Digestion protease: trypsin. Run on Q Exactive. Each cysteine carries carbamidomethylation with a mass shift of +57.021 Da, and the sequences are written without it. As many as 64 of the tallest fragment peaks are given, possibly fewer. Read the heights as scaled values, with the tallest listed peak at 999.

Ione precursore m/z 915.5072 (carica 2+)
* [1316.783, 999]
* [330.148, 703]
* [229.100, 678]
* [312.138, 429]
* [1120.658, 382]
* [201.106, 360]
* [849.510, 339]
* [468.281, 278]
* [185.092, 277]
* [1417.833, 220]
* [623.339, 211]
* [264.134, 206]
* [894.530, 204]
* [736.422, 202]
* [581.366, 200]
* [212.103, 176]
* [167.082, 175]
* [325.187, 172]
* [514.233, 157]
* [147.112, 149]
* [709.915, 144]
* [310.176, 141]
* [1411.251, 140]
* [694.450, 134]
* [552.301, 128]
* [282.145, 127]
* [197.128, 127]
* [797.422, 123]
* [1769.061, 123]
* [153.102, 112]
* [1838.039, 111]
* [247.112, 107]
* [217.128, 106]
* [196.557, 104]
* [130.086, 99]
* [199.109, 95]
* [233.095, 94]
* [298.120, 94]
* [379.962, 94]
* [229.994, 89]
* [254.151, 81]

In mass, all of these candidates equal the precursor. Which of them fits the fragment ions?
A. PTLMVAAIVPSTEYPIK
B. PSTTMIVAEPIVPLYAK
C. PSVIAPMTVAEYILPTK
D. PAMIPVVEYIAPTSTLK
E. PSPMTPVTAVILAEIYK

Choice E, PSPMTPVTAVILAEIYK.

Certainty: 0.99
Matched peaks: y1 +K 147.112, y2 +Y 310.176, y4 +EI 552.301, y5 +A 623.339, y6 +L 736.422, y7 +I 849.510, y10 +TAV 1120.658, y12 +PV 1316.783, y13 +T 1417.833, b2 +PS 185.092, b3 +P 282.145, b5 +MT 514.233, y1-17 130.086, b2-18 167.082, b3-18 264.134, a3 254.151, internal-PV 197.128, internal-TP 199.109, internal-PM-28 201.106, internal-PM 229.100, internal-MT 233.095, internal-PMT-18 312.138, internal-PMT 330.148, internal-PVTAV 468.281, internal-PVTAVI 581.366